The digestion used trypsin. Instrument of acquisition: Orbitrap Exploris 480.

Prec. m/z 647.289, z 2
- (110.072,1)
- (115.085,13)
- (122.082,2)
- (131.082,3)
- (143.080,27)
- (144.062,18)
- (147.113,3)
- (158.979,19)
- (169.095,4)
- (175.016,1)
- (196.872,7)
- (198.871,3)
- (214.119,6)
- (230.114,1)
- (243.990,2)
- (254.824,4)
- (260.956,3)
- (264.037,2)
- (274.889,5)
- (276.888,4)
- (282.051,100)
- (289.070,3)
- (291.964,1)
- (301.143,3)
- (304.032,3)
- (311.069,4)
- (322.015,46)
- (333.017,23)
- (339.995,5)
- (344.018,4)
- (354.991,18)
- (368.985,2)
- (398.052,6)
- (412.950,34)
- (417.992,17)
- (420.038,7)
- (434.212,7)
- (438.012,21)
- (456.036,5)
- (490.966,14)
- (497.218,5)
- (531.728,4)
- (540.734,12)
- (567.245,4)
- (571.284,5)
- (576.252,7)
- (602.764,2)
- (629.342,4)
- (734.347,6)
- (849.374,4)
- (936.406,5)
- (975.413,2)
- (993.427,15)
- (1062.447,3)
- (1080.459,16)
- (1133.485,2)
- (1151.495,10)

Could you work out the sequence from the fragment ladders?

The precursor sits at m/z 647.289 with charge 2+, so the neutral mass is 1292.563 Da.

The y ladder begins at 19.018 (water plus a proton) and is read from the C-terminus:
y1 147.113: +128.095 = K
y? 571.284: +424.171 = a gap that this step does not resolve
y? 734.347: +163.063 = Y
y? 849.374: +115.027 = D
y? 936.406: +87.032 = S
y? 993.427: +57.021 = G
y? 1080.459: +87.032 = S
y? 1151.495: +71.036 = A
From: last y ion; to: whole peptide (MH+); difference: 142.08 = a mass that would fit A + A

b ladder, starting at 1.007 for a proton, read from the N-terminus:
b2 143.080: +142.073 = a mass that would fit A + A
b3 214.119: +71.039 = A

Result: (142.073 Da)ASGSDY(424.171 Da)K, incomplete where a mass is shown.

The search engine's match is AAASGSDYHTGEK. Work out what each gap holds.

- AA: calculated 142.074, observed 142.073
- HTGE: calculated 424.171, observed 424.171
The peptide's calculated mass is 1292.563 Da.

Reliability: very high
What each peak is: 110.072: Imm-H; 115.085: a2; 143.080: b2; 147.113: y1; 214.119: b3; 230.114: int AAS; 497.218: y9²⁺; 531.728: y10-H2O²⁺; 540.734: y10²⁺; 567.245: y11-H2O²⁺; 571.284: y5; 576.252: y11²⁺; 602.764: y12-H2O²⁺; 734.347: y6; 849.374: y7; 936.406: y8; 975.413: y9-H2O; 993.427: y9; 1062.447: y10-H2O; 1080.459: y10; 1133.485: y11-H2O; 1151.495: y11